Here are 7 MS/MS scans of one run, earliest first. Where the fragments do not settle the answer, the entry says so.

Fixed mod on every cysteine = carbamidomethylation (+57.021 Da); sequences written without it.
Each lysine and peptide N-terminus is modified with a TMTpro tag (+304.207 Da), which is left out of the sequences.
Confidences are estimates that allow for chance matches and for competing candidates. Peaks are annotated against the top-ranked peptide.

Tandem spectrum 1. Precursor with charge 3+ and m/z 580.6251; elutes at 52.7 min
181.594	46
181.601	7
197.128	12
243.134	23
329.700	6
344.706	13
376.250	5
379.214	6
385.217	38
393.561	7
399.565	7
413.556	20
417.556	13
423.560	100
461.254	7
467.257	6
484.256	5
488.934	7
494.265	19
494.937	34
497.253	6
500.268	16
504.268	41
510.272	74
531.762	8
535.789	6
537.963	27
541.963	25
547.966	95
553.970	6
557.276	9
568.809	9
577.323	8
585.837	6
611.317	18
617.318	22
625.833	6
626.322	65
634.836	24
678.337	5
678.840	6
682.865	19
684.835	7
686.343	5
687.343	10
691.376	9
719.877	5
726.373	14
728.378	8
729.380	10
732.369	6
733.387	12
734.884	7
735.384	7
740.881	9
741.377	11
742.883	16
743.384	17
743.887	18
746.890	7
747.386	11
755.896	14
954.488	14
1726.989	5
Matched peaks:
954.488: y8
376.250: b1
568.809: b7^2
626.322: b8^2
243.134: y2-18
344.706: b4-98^2
577.323: b8-98^2
617.318: b8-18^2
634.836: b9-98^2
691.376: b10-98^2
755.896: b11-98^2
547.966: prec-98^3
Sequence: AS[+79.9663]SRPRPDDLEI
Assignment confidence: toss-up
Also possible: ASS[+79.9663]RPRPDDLEI, toss-up
Positional isomers that this scan does not fully resolve.

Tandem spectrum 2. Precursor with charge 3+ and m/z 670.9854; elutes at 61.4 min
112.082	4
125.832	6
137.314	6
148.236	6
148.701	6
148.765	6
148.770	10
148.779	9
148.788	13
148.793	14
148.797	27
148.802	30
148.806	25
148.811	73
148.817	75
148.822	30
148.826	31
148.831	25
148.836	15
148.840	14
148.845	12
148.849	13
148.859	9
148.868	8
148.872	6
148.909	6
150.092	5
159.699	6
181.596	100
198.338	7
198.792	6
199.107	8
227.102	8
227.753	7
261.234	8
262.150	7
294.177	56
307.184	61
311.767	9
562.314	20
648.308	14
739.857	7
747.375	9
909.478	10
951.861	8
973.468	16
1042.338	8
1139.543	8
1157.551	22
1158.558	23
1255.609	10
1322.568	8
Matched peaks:
262.150: y2
648.308: y5
747.375: y6
973.468: y8
1157.551: y10
1139.543: y10-18
562.314: b3-98
1158.558: y10+i
Sequence: STS[+79.9663]PPPSPEVWAESR
Assignment confidence: likely
Also possible: ST[+79.9663]SPPPSPEVWAESR, long shot; S[+79.9663]TSPPPSPEVWAESR, long shot
Positional isomers that this scan does not fully resolve.

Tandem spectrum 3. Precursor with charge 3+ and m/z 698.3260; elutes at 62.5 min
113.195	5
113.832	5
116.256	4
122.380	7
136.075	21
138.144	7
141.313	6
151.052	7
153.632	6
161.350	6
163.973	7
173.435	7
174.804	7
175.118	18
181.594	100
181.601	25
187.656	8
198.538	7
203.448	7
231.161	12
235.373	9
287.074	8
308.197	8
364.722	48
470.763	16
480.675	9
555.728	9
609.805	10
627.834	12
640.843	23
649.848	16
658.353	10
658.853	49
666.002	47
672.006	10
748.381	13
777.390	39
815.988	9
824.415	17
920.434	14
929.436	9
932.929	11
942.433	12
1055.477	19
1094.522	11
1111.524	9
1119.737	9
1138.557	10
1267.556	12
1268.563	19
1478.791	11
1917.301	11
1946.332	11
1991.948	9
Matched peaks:
175.118: y1
777.390: y5
1055.477: y7
1267.556: y9
231.161: b1^2
364.722: b4-98^2
470.763: b6-98^2
609.805: b8-98^2
136.075: imm(Y)
Sequence: RTPS[+79.9663]PDYDLYYYR
Assignment confidence: very likely
Matched intensity: 24%

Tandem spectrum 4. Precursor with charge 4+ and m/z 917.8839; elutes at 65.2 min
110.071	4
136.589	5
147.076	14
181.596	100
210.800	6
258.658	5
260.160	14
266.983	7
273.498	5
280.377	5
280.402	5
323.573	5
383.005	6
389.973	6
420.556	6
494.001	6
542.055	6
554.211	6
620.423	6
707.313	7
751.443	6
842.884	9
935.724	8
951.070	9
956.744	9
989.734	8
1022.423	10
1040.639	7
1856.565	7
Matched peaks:
147.076: y1
260.160: y2
707.313: b4
1022.423: b7
951.070: b22^3
842.884: b13-98^2
110.071: imm(H)
Sequence: DDGDEEGLLTHS[+79.9663]EEELEHSQDTDAEDGALQ
Assignment confidence: long shot
Also possible: DDGDEEGLLT[+79.9663]HSEEELEHSQDTDAEDGALQ, long shot; DDGDEEGLLTHSEEELEHS[+79.9663]QDTDAEDGALQ, long shot
Positional isomers that this scan does not fully resolve.

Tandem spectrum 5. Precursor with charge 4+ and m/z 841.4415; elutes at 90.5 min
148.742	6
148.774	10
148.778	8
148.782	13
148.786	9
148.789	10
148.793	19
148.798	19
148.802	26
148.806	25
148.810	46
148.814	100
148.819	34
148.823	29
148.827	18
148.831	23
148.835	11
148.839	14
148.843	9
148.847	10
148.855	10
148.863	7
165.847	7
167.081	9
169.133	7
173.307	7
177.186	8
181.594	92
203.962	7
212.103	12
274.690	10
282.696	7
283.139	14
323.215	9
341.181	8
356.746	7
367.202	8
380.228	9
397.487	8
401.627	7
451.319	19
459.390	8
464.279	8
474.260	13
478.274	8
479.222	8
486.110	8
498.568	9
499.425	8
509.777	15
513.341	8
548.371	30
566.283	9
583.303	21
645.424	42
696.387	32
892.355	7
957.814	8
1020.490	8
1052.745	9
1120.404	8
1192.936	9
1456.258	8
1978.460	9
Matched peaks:
451.319: y1
548.371: y2
274.690: y2^2
645.424: y3
323.215: y3^2
464.279: y6^2
583.303: b2
696.387: b3
Sequence: YDIPAT[+79.9663]AATATSPTPNPVPSVPANPPK
Assignment confidence: toss-up

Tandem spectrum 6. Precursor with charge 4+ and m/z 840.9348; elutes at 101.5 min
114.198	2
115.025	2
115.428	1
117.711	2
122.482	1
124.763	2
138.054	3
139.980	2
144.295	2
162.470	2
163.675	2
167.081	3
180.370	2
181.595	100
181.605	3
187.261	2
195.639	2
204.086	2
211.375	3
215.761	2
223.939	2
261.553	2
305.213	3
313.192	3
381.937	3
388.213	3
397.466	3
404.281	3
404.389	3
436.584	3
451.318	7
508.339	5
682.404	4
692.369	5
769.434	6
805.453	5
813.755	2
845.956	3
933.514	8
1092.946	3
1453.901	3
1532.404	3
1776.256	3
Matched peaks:
451.318: y1
508.339: y2
682.404: y4
769.434: y5
845.956: y14^2
692.369: b3
805.453: b4
933.514: b5
305.213: intact tag
Sequence: NICIQPSTLAST[+79.9663]PPVDESLALSSSGK
Assignment confidence: long shot
Also possible: NICIQPS[+79.9663]TLASTPPVDESLALSSSGK, long shot; NICIQPSTLAS[+79.9663]TPPVDESLALSSSGK, long shot; NICIQPST[+79.9663]LASTPPVDESLALSSSGK, long shot
Positional isomers that this scan does not fully resolve.

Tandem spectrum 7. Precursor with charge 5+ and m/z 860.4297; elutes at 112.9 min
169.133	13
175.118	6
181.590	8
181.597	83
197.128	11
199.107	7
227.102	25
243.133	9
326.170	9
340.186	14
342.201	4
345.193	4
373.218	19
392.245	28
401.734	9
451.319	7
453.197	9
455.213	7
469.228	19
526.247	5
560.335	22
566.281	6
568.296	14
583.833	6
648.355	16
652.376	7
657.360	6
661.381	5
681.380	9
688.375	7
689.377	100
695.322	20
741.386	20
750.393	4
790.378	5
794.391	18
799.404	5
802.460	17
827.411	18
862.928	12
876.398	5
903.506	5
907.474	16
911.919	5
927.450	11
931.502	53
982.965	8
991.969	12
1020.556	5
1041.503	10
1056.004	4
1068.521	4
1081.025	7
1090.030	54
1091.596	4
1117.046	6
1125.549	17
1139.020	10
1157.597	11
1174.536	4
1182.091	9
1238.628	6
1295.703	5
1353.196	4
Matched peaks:
175.118: y1
373.218: y3
790.378: y14^2
876.398: y16^2
911.919: y17^2
1139.020: y21^2
1174.536: y22^2
392.245: b1
560.335: b3
689.377: b4
802.460: b5
931.502: b6
1157.597: b8
652.376: y6-98
583.833: y11-98^2
1295.703: y12-98
648.355: y12-98^2
741.386: y14-98^2
827.411: y16-98^2
862.928: y17-98^2
927.450: y18-98^2
991.969: y19-98^2
1041.503: y20-98^2
1090.030: y21-98^2
1125.549: y22-98^2
1182.091: y23-98^2
1238.628: y24-98^2
661.381: a4
903.506: a6
169.133: internal PV-28
197.128: internal PV
199.107: internal PT
227.102: internal EP
243.133: internal EL
326.170: internal PVE
340.186: internal LEP
342.201: internal LEV
453.197: internal EPEP
455.213: internal PVEE
469.228: internal ELEP
526.247: internal PVEEA
566.281: internal PEPEL
568.296: internal PELEV
681.380: internal PELEVL
695.322: internal PEPELE
Sequence: SPAELEPEPELEVLLAPVEEAGDADEGTVTRPLS[+79.9663]PTR
Assignment confidence: very likely
Matched intensity: 77%

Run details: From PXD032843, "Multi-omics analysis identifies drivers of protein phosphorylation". The biological material was derived from Mus musculus. The sample: strain: Collaborative Cross strains (mixed in multiplex); material: heart; treatment: fasted 6 hours; extract: Fe-NTA phosphopeptide enrichment; multiplexed samples: male and female mice of 58 Collaborative Cross strains plus pooled reference. The proteins were cleaved with trypsin. The fragments were produced by HCD.